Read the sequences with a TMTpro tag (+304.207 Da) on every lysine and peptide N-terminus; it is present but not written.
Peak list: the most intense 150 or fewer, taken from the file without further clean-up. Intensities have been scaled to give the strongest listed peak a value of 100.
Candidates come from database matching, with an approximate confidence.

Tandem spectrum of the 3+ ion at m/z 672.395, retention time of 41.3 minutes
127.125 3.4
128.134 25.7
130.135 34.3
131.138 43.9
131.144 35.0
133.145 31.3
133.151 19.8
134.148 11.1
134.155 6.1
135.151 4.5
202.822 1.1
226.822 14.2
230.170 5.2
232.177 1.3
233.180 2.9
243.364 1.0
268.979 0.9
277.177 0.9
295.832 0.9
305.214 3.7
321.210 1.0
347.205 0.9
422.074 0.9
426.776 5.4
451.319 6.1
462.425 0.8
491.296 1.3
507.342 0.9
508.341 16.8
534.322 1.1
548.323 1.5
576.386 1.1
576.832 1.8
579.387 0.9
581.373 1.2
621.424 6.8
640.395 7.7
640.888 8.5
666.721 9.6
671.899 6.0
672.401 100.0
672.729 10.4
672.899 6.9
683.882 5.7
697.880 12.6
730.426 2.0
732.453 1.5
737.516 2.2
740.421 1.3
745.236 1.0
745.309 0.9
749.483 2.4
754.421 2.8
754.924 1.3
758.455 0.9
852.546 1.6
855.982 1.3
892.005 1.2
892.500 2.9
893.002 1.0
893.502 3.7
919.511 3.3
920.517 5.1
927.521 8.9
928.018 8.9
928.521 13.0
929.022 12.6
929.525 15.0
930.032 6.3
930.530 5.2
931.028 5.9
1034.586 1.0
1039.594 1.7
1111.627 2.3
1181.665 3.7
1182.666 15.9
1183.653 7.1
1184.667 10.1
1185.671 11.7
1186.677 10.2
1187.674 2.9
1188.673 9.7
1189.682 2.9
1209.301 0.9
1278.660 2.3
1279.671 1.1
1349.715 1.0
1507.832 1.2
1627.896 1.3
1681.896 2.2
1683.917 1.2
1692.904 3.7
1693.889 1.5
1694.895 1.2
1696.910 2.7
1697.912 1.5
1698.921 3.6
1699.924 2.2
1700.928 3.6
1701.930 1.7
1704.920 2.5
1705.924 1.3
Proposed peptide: KDENGNQIGK - very high
PTMs: only the fixed ones; Elemental formula: C68[13C]21H150N18[15N]6O27; Monoisotopic mass: 2014.1629 Da; Bond coverage: 9 of 9; Measured neutral mass: 2014.163 Da; Residues the ladder does not order: none
Peak annotations: 451.319 y1; 508.341 y2; 621.424 y3; 749.483 y4; 1034.586 y7; 1278.660 y9; 737.516 b1; 852.546 b2; 426.776 b2²⁺; 491.296 b3²⁺; 548.323 b4²⁺; 576.832 b5²⁺; 697.880 b7²⁺; 1507.832 b8; 754.421 b8²⁺; 732.453 y4-NH3; 666.721 p-NH3³⁺; 305.214 whole tag; 127.125 tag reporter; 128.134 tag reporter; 130.135 tag reporter; 131.138 tag reporter; 131.144 tag reporter; 133.145 tag reporter; 133.151 tag reporter; 134.148 tag reporter; 134.155 tag reporter; 135.151 tag reporter; 754.924 b8²⁺ M+1; 1279.671 y9 M+1

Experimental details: Enzymatic digestion was performed using trypsin. The instrument in this experiment was Orbitrap Fusion Lumos.